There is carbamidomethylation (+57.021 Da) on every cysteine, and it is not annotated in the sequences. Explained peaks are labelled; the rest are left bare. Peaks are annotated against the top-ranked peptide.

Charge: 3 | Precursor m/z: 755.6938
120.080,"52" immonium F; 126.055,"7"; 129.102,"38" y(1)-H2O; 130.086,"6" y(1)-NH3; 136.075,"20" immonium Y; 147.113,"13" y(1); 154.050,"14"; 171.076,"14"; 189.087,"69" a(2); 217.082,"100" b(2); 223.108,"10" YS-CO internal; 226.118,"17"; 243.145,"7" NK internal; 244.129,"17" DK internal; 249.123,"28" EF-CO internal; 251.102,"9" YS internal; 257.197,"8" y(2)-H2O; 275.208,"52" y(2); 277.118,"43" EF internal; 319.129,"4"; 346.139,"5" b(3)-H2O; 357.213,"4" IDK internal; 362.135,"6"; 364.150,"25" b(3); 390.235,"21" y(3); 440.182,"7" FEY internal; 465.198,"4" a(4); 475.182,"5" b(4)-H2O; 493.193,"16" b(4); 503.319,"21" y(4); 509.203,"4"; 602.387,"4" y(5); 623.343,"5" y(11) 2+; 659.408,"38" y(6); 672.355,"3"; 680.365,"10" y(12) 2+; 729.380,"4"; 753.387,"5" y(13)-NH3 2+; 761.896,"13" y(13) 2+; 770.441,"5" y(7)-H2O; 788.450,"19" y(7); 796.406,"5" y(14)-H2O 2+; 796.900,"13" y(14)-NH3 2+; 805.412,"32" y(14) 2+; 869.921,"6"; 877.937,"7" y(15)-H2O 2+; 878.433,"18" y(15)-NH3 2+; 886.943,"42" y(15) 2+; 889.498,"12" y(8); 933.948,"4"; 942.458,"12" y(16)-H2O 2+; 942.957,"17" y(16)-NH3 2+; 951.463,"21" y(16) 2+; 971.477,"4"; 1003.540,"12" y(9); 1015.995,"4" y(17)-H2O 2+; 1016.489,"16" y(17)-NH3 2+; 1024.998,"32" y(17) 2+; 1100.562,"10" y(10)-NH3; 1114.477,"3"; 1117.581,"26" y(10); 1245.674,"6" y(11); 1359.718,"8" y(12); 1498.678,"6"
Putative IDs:
#1 SEFEYSYNKNNTEGVIDKK, probability 99%
Mods: none
Formula: C99H149N25O36
Precursor error: -0.1 ppm
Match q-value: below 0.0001
Measured neutral mass: 2264.060 Da

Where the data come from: Source species: Prevotella intermedia ATCC 25611 = DSM 20706. Recorded for this sample: strain: ATCC 25611; medium: brain-heart infusion and tryptic soy broth with hemin, vitamin K and cysteine; time: 24 h growth. The protein sample was treated with trypsin for digestion. Run on Orbitrap Fusion Lumos.